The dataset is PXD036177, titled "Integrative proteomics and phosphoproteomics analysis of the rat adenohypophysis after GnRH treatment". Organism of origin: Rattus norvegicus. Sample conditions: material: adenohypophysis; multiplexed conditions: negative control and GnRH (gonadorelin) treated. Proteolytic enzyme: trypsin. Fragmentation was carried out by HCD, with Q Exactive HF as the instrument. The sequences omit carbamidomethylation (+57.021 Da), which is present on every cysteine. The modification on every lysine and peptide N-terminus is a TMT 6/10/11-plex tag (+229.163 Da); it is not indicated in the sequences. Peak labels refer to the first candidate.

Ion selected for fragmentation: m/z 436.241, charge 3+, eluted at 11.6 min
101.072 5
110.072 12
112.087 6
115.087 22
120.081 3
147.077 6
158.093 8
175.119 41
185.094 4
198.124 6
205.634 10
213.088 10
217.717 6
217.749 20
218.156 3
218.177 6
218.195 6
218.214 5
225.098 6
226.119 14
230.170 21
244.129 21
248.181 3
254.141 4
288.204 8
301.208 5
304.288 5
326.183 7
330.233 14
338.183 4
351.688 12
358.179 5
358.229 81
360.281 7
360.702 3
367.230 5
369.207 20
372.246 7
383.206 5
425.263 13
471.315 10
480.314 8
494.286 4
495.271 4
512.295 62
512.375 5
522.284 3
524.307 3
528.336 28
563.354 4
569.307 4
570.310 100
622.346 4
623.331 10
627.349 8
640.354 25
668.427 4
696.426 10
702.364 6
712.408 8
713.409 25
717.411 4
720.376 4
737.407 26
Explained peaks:
y1 175.119
y2 288.204
y3 425.263
y4 512.295
y5 640.354
y6 737.407
y6++ 369.207
b1 358.229
b3 570.310
y1-NH3 158.093
y4-H2O 494.286
y4-NH3 495.271
y5-H2O 622.346
y5-NH3 623.331
y6-NH3 720.376
a1 330.233
internal-PD-CO 185.094
internal-PQ-CO 198.124
internal-PD 213.088
internal-SH 225.098
internal-PQ 226.119
internal-SHL 338.183
Imm-Q 101.072
Imm-H 110.072
Imm-R-NH3 112.087
whole tag 230.170
Candidates: {"QPDPQSHLR": "firm, 99%"}
Intensity explained: 63%
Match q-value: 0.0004
Residues whose order the peaks leave open: P2-D3